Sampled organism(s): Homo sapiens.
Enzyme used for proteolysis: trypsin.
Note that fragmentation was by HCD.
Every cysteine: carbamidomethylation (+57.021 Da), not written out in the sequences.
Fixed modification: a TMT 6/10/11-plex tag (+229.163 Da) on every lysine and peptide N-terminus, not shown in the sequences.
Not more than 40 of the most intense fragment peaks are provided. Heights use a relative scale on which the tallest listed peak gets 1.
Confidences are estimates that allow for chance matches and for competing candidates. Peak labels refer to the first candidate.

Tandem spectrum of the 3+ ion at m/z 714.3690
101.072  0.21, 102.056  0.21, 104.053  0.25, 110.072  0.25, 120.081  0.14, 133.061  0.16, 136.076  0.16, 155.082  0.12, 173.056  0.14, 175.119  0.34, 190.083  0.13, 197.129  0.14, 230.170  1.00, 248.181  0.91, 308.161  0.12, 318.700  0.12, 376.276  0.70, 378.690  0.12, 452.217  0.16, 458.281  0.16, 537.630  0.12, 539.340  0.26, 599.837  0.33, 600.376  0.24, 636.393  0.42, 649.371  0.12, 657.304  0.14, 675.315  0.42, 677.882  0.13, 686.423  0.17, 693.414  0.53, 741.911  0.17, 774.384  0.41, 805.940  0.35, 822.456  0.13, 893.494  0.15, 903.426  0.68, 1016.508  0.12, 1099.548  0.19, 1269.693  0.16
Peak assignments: 230.170 intact tag | 376.276 y1 | 903.426 b6 | 693.414 y4 | 675.315 b4 | 636.393 y3 | 774.384 b5 | 539.340 y2 | 104.053 M immonium | 102.056 E immonium | 1099.548 b8-18 | 136.076 Y immonium | 893.494 y6 | 657.304 b4-18 | 822.456 y5 | 318.700 y3^2+ | 1016.508 b7 | 155.082 internal GP
Potential peptides: {"DENSVELTMAEGPYK": "99%"}
Precursor mass error: +4.1 ppm | Share of listed intensity explained: 56% | Bonds covered: 10 of 14 | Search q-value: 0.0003 | Species: Homo sapiens | Measured neutral mass: 2140.085 Da | Residues whose order the peaks leave open: D1-S4, T8-M9